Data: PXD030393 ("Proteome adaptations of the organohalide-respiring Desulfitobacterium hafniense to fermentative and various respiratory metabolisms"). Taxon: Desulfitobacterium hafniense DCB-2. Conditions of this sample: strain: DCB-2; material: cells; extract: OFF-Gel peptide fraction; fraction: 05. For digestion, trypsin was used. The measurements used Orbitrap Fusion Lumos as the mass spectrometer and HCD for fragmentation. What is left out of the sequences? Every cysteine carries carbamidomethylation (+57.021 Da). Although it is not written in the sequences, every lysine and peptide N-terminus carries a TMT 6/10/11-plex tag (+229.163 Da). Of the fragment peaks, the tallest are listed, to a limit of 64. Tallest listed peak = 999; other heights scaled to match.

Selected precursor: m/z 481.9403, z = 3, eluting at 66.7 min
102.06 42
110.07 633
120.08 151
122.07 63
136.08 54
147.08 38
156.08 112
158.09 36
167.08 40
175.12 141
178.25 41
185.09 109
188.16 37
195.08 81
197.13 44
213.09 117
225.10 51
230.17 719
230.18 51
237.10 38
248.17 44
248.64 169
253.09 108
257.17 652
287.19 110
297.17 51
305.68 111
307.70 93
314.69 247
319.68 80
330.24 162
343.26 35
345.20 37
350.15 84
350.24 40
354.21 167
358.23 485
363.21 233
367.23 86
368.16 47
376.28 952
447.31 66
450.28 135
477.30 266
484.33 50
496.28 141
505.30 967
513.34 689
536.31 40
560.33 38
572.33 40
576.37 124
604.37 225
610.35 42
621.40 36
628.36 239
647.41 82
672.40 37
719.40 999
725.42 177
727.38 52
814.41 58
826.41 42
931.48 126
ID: GAFVDPDHK
Assignment confidence: 99%
Chemical formula: C60[13C]8H104N14[15N]2O18 | Theoretical neutral mass: 1442.7924 Da | Precursor error: +4.6 ppm | Cleavages seen: 8 of 8 | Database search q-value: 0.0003 | Organism: Desulfitobacterium hafniense
Marked peaks:
102.06 42 none
110.07 633 imm H
120.08 151 imm F
122.07 63 none
136.08 54 none
147.08 38 none
156.08 112 none
158.09 36 none
167.08 40 none
175.12 141 none
178.25 41 none
185.09 109 int(DP-CO)
188.16 37 none
195.08 81 none
197.13 44 none
213.09 117 int(DP)
225.10 51 int(DH-CO)
230.17 719 intact tag
230.18 51 none
237.10 38 none
248.17 44 none
248.64 169 none
253.09 108 int(DH)
257.17 652 y2++
287.19 110 b1
297.17 51 none
305.68 111 y3-H2O++
307.70 93 none
314.69 247 y3++
319.68 80 none
330.24 162 a2
343.26 35 none
345.20 37 none
350.15 84 int(PDH)
350.24 40 none
354.21 167 y4-H2O++
358.23 485 b2
363.21 233 y4++
367.23 86 none
368.16 47 none
376.28 952 y1
447.31 66 none
450.28 135 none
477.30 266 a3
484.33 50 none
496.28 141 none
505.30 967 b3
513.34 689 y2
536.31 40 none
560.33 38 none
572.33 40 none
576.37 124 a4
604.37 225 b4
610.35 42 y3-H2O
621.40 36 none
628.36 239 y3
647.41 82 none
672.40 37 none
719.40 999 b5
725.42 177 y4
727.38 52 none
814.41 58 none
826.41 42 none
931.48 126 b7